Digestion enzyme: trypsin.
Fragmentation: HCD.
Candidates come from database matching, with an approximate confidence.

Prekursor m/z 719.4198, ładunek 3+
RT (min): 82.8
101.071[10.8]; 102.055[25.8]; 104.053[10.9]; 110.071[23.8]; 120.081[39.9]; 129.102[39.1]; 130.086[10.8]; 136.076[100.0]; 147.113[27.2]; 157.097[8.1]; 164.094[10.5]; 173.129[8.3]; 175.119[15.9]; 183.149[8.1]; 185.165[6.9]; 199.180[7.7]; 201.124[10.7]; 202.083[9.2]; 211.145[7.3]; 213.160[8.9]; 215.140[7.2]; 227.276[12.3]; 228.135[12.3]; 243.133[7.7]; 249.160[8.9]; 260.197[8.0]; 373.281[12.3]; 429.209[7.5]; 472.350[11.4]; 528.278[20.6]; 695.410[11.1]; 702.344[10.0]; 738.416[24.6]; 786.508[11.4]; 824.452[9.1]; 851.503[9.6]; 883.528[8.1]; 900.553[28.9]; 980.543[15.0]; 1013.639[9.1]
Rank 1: [+43.0058]-LNKEPIIEYLNSNIVLLK 0.75
Fragment ions:
102.055 → immonium E
129.102 → a1
130.086 → y1-NH3
136.076 → immonium Y
147.113 → y1
157.097 → b1
183.149 → internal PI-CO
185.165 → internal IV-CO
202.083 → internal NS
211.145 → internal PI
213.160 → internal IV
215.140 → internal IE-CO
228.135 → internal LN
243.133 → internal IE
260.197 → y2
373.281 → y3
429.209 → internal LNSN
472.350 → y4
528.278 → b4
738.416 → b6
786.508 → y7
851.503 → b7
883.528 → y8-NH3
900.553 → y8
980.543 → b8
1013.639 → y9